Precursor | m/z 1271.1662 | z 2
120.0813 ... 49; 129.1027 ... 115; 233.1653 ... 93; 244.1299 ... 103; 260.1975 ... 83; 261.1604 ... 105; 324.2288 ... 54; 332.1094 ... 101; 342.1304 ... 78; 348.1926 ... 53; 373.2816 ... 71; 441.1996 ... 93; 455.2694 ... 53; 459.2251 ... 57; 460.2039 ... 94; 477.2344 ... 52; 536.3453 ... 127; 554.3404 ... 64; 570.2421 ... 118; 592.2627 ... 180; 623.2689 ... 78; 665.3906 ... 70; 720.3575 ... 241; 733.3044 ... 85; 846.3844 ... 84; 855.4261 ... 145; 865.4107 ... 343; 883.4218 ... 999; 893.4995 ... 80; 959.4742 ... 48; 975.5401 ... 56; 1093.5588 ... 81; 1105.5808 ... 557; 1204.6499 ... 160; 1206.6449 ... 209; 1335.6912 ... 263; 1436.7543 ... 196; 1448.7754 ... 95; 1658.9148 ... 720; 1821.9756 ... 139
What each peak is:
immonium F 120.0813
y1-H2O 129.1027
a2 233.1653
internal DK 244.1299
y2 260.1975
b2 261.1604
internal PLI 324.2288
internal SED 332.1094
internal PDE 342.1304
b3 348.1926
y3 373.2816
internal VPDE 441.1996
internal PLIM 455.2694
b4-H2O 459.2251
internal SEDK 460.2039
b4 477.2344
y4 536.3453
internal PLIMV 554.3404
internal PDEVE 570.2421
b5 592.2627
y5 665.3906
b6 720.3575
internal PDEVEY 733.3044
a7 855.4261
b7-H2O 865.4107
b7 883.4218
y7 893.4995
y16²⁺ 975.5401
b9 1093.5588
y9 1105.5808
y10 1204.6499
b10 1206.6449
y11 1335.6912
b12 1436.7543
y12 1448.7754
y14 1658.9148
y15 1821.9756
Best candidate: FLSEDKYPLIMVPDEVEYLLK
Reliability: secure
Could also be: nothing close
PTMs: none; Elemental formula: C120H185N23O35S; Monoisotopic mass: 2540.3124 Da; Error: +2.1 ppm; Cleavages seen: 15 of 20; From protein: Differentially expressed in FDCP 6 homolog (DEF6, Q9H4E7); Taxon: Homo sapiens; Measured neutral mass: 2540.318 Da

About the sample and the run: The sample was taken from Homo sapiens. Precursor fragmentation: HCD.